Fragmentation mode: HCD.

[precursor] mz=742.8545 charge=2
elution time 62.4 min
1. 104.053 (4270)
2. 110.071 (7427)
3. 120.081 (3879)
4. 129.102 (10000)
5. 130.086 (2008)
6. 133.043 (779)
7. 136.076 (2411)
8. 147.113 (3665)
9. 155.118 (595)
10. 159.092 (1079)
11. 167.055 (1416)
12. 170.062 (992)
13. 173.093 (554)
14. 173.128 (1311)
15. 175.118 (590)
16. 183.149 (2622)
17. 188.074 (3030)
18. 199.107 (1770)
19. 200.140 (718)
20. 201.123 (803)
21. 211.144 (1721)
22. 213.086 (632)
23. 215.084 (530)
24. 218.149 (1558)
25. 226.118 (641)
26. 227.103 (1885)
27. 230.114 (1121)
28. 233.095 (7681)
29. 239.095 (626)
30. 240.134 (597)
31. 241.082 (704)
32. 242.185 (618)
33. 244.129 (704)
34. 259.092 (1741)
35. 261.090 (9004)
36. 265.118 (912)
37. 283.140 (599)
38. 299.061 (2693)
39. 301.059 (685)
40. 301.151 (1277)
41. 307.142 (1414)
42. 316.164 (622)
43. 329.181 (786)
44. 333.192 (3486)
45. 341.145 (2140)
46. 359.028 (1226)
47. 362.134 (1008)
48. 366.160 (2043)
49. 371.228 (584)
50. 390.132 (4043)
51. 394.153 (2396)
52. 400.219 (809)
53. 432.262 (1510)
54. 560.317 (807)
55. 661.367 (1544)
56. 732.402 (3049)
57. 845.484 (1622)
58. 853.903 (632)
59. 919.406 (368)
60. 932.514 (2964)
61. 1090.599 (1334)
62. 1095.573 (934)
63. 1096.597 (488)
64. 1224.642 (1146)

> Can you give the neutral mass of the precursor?
Neutral mass: 1483.694 Da; formula: (m/z − 1.00728) × 2.

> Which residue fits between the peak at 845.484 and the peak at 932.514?
Observed 87.030, residue mass 87.032, matched to serine (S).

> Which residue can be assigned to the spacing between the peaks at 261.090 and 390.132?
Subtraction gives 129.042, which matches the residue mass of glutamate (E) (129.043).

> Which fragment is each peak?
{"147.113": "y(1)+ +K", "333.192": "y(2)+ +W", "432.262": "y(3)+ +V", "560.317": "y(4)+ +Q", "661.367": "y(5)+ +T", "732.402": "y(6)+ +A", "845.484": "y(7)+ +I", "932.514": "y(8)+ +S", "1095.573": "y(9)+ +Y", "261.090": "b(2)+ +ME", "390.132": "b(3)+ +E", "129.102": "y(1)-H2O+", "130.086": "y(1)-NH3+", "316.164": "y(2)-NH3+", "233.095": "a(2)+", "362.134": "a(3)+", "173.093": "int. AT", "173.128": "int. SI-CO", "201.123": "int. SI", "230.114": "int. TQ", "241.082": "int. EE-H2O", "259.092": "int. EE", "283.140": "int. ATQ-H2O", "301.151": "int. ATQ", "329.181": "int. TQV", "400.219": "int. ATQV", "104.053": "immonium M", "136.076": "immonium Y", "159.092": "immonium W"}

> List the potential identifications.
MEEYSIATQVWK
Certainty: confident

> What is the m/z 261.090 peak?
The peak at m/z 261.090 is the ion b(2)+, which here means the first 2 residues (ME), charge 1+.

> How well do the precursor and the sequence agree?
Theoretical m/z = 742.8581, thus error = -4.9 ppm.